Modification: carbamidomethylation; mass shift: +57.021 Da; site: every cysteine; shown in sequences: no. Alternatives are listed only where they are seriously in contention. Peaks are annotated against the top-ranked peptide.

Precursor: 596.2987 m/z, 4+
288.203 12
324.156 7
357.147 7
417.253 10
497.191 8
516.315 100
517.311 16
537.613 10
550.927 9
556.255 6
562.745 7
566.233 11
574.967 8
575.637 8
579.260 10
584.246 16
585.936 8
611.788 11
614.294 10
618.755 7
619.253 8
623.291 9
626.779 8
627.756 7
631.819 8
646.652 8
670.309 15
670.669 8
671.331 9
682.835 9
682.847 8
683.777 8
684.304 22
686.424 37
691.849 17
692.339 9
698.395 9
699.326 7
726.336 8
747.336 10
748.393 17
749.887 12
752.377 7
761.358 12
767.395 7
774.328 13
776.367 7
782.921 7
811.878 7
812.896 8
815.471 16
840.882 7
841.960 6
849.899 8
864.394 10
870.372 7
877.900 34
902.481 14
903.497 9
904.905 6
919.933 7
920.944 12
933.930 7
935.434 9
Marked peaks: 288.203 [y2 +LR], 417.253 [y3 +E], 516.315 [y4 +V], 686.424 [y6 +GL], 815.471 [y7 +E], 902.481 [y8 +S], 691.849 [y12++], 748.393 [y13++ +I], 774.328 [b7], 584.246 [b10++ +IIE(+37.95)], 627.756 [b11++ +S], 684.304 [b12++ +L], 933.930 [b17++], 682.835 [y12-H2O++], 870.372 [b8-NH3], 618.755 [b11-H2O++], 619.253 [b11-NH3++]
Peptide: DKETGENIIESLLSEGLVELR + a calcium ion in place of two protons (+37.947 Da) (site open)
P(correct): 0.90
Precursor neutral mass: 2381.166 Da

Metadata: Taxonomy: Adineta vaga. Conditions of this sample: material: whole animal soluble protein extract. Protease used: trypsin. Instrument = timsTOF Pro.